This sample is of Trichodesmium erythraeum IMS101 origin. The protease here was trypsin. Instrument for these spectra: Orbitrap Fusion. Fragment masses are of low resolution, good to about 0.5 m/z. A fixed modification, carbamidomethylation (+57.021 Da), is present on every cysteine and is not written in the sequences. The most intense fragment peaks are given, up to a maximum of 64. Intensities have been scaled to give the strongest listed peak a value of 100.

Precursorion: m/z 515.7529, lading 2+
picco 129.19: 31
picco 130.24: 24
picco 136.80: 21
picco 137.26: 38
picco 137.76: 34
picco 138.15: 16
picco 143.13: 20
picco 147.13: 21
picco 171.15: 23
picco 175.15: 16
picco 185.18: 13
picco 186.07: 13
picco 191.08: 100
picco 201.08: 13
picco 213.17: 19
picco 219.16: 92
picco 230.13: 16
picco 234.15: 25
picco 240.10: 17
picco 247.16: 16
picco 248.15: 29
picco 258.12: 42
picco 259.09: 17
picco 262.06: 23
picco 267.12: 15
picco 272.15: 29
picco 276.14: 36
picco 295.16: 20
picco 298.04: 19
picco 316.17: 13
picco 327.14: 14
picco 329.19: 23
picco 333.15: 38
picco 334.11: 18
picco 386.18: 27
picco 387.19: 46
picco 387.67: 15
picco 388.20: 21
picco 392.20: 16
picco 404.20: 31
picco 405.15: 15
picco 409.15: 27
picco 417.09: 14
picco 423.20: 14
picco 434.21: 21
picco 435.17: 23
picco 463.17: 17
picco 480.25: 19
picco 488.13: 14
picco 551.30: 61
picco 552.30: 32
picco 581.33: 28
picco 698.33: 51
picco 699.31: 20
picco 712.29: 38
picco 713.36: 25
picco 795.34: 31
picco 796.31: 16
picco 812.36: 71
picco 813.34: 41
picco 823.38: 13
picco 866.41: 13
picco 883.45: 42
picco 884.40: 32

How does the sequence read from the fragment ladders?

The precursor has m/z 515.7529 and charge 2+, which gives a neutral mass of 1029.491 Da.

y series | from C-terminus | start H2O + H+ (19.018):
y1 147.13: +128.11 = K/Q
y2 276.14: +129.01 = E
y3 404.20: +128.06 = K/Q
y4 551.30: +147.10 = F
y5 698.33: +147.03 = F
y6 812.36: +114.03 = N
y7 883.45: +71.09 = A
Between the last y ion and the whole peptide (MH+): 147.05 = F

b series, N-terminal residue first, counted from a proton (1.007):
b2 219.16: +218.15 = tentatively A + F, or A + M(+15.99), or M + S, order unknown
b3 333.15: +113.99 = N
b4 480.25: +147.10 = F

FANFFQEK, calculated mass 1029.492 Da, is the peptide that was matched. Caveat: nothing in these steps tells K from Q.

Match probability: 0.99
Fragment matches:
147.13: y1
276.14: y2
404.20: y3
551.30: y4
698.33: y5
812.36: y6
883.45: y7
219.16: b2
333.15: b3
480.25: b4
129.19: y1-H2O
386.18: y3-H2O
201.08: b2-H2O
316.17: b3-NH3
463.17: b4-NH3
191.08: a2
866.41: b7-H2O or y7-NH3
699.31: y5 13C
813.34: y6 13C